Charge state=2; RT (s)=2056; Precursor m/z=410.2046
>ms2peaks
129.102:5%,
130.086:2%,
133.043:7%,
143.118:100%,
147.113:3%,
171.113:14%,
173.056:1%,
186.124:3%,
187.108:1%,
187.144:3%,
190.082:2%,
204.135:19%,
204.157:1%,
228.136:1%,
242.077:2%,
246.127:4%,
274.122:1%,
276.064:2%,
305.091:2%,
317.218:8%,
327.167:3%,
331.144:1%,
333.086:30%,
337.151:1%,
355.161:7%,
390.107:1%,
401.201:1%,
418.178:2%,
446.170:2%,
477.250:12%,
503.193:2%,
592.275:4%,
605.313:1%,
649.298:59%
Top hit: GLGDC(cam)IGK - almost certain
Modified residues: carbamidomethylation on C5
Chemical formula: C33H58N10O12S
Error: -1.2 ppm
Intensity explained: 91%
Bond coverage: 6 of 7
Identified fragments: 147.113 = y1+, 204.135 = y2+, 317.218 = y3+, 477.250 = y4+, 592.275 = y5+, 649.298 = y6+, 171.113 = b2+, 228.136 = b3+, 503.193 = b5+, 129.102 = y1-H2O+, 130.086 = y1-NH3+, 186.124 = y2-H2O+, 187.108 = y2-NH3+, 143.118 = a2+, 401.201 = prec-H2O++, 173.056 = internal GD, 246.127 = internal C(cam)I-CO, 274.122 = internal C(cam)I, 276.064 = internal DC(cam), 331.144 = internal C(cam)IG, 333.086 = internal GDC(cam), 446.170 = internal LGDC(cam), 133.043 = C(cam) immonium

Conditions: Protein digestion was performed with trypsin. Data were collected with HCD fragmentation on Q Exactive.